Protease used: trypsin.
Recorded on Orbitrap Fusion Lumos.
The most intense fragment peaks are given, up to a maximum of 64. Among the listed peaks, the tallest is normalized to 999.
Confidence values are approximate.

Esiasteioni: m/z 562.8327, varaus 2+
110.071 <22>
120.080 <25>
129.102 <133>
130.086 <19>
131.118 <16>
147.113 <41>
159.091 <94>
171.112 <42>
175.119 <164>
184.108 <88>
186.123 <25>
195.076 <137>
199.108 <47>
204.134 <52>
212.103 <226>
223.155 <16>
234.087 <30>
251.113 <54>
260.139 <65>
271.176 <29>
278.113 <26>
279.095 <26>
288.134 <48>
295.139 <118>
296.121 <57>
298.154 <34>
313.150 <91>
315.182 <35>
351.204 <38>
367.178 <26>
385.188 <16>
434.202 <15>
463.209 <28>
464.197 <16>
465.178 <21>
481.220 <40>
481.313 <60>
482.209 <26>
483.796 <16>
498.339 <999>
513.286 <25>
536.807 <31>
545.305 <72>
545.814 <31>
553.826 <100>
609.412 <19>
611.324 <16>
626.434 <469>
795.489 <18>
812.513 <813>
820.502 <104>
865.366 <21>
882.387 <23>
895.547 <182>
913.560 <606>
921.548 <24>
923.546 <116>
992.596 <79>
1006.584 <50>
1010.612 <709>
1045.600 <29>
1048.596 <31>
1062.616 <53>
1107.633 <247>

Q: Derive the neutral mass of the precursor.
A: Take the m/z, subtract 1.00728, multiply what remains by 2, and you get 1123.651 Da.

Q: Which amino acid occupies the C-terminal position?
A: The residue is arginine (R).

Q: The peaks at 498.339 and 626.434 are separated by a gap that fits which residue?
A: The spacing of 128.095 matches lysine (K), whose residue mass is 128.095.

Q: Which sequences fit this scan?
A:
  NPTWKPLIR | near certain

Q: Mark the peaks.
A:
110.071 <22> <?>
120.080 <25> <?>
129.102 <133> <?>
130.086 <19> <?>
131.118 <16> <?>
147.113 <41> <?>
159.091 <94> <Imm-W>
171.112 <42> <internal-PT-28>
175.119 <164> <y1>
184.108 <88> <a2>
186.123 <25> <?>
195.076 <137> <b2-17>
199.108 <47> <internal-PT>
204.134 <52> <?>
212.103 <226> <b2>
223.155 <16> <?>
234.087 <30> <?>
251.113 <54> <?>
260.139 <65> <internal-TW-28>
271.176 <29> <y2-17>
278.113 <26> <?>
279.095 <26> <?>
288.134 <48> <internal-TW>
295.139 <118> <b3-18>
296.121 <57> <b3-17>
298.154 <34> <?>
313.150 <91> <b3>
315.182 <35> <internal-WK>
351.204 <38> <?>
367.178 <26> <internal-PTW-18>
385.188 <16> <internal-PTW>
434.202 <15> <?>
463.209 <28> <?>
464.197 <16> <?>
465.178 <21> <?>
481.220 <40> <b4-18>
481.313 <60> <y4-17>
482.209 <26> <?>
483.796 <16> <?>
498.339 <999> <y4>
513.286 <25> <?>
536.807 <31> <?>
545.305 <72> <?>
545.814 <31> <?>
553.826 <100> <precursor-18(2+)>
609.412 <19> <y5-17>
611.324 <16> <?>
626.434 <469> <y5>
795.489 <18> <y6-17>
812.513 <813> <y6>
820.502 <104> <?>
865.366 <21> <?>
882.387 <23> <?>
895.547 <182> <y7-18>
913.560 <606> <y7>
921.548 <24> <?>
923.546 <116> <?>
992.596 <79> <y8-18>
1006.584 <50> <?>
1010.612 <709> <y8>
1045.600 <29> <?>
1048.596 <31> <?>
1062.616 <53> <?>
1107.633 <247> <?>